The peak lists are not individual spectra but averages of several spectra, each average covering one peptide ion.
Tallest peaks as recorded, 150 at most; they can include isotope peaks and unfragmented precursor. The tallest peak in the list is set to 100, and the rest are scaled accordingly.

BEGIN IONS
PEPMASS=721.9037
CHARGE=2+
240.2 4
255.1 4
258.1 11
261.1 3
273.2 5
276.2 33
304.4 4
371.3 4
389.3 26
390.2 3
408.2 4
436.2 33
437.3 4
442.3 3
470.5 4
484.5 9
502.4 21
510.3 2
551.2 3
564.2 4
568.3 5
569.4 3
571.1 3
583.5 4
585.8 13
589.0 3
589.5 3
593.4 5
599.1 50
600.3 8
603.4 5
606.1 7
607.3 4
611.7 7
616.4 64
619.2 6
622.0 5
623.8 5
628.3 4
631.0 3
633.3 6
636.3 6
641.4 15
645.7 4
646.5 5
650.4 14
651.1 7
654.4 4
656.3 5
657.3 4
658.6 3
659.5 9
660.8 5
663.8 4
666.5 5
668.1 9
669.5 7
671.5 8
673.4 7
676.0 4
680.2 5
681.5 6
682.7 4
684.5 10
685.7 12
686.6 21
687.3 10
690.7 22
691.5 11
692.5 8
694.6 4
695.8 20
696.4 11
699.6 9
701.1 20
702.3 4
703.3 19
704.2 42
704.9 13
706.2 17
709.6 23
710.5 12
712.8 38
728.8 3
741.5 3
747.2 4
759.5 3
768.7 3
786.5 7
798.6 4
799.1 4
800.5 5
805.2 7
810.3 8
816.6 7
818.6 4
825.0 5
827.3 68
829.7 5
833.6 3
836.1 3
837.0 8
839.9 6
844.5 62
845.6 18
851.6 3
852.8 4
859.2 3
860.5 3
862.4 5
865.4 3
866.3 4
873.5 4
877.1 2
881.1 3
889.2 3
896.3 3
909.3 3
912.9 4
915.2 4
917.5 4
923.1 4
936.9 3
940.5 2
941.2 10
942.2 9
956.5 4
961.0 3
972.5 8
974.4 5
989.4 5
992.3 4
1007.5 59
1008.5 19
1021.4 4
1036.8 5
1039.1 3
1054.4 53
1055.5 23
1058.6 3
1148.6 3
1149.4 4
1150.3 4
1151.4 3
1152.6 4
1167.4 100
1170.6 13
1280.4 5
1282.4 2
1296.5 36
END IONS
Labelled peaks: 276.2 is y2; 616.4 is y5; 844.5 is y7; 1054.4 is y9; 389.3 is b3; 599.1 is b5; 827.3 is b7; 1167.4 is b10; 258.1 is y2-H2O; 696.4 is b6-H2O; 810.3 is b7-NH3; 712.8 is precursor-H2O^2+; 845.6 is y7 isotope; 1055.5 is y9 isotope
Proposed peptides:
#1 QYPPIDLILNTR	0.65

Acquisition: Species of origin: Schizosaccharomyces pombe. Fragmented using CID. Fragments were measured at unit resolution, so match them within 0.5 m/z.